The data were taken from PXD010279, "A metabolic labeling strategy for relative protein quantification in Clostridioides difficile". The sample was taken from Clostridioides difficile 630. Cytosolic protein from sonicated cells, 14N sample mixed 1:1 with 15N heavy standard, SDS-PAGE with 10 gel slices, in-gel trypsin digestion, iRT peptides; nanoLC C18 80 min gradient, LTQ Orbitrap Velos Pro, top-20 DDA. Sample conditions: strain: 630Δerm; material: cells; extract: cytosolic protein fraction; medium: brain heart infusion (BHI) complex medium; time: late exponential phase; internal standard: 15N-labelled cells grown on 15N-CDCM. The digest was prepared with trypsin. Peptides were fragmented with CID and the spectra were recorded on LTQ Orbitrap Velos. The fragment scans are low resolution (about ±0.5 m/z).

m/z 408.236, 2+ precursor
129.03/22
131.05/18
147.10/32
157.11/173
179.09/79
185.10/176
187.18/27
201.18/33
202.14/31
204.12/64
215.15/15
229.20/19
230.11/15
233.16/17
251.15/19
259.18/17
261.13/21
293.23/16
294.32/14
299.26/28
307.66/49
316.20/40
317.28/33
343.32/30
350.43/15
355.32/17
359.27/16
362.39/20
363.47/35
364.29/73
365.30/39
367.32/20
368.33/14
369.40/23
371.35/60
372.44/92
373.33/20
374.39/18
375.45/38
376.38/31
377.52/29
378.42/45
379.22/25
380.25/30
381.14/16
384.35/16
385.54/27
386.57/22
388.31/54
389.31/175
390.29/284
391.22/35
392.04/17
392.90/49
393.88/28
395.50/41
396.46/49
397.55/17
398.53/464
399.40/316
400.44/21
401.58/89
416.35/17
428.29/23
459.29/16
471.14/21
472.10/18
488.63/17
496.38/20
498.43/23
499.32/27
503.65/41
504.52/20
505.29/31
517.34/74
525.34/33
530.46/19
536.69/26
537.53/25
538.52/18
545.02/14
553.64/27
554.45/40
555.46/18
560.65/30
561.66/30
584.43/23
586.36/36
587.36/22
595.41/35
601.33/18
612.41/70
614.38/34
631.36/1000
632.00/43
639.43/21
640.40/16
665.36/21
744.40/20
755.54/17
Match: ALNEALGK 99%
Monoisotopic mass: 814.4549 Da; Cleavages seen: 6 of 7; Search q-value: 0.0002; Protein match: Protein RecA (recA, Q18BJ4); Organism: Clostridioides difficile; Neutral mass: 814.457 Da; Stretches of unproven order: A1-L2
Labelled peaks:
y6: 631.36
b2: 185.10
a2: 157.11
y5: 517.34
b6: 612.41
y2: 204.12
y4: 388.31
b6-NH3: 595.41
y6-NH3: 614.38
y3: 317.28
y1: 147.10
b4: 428.29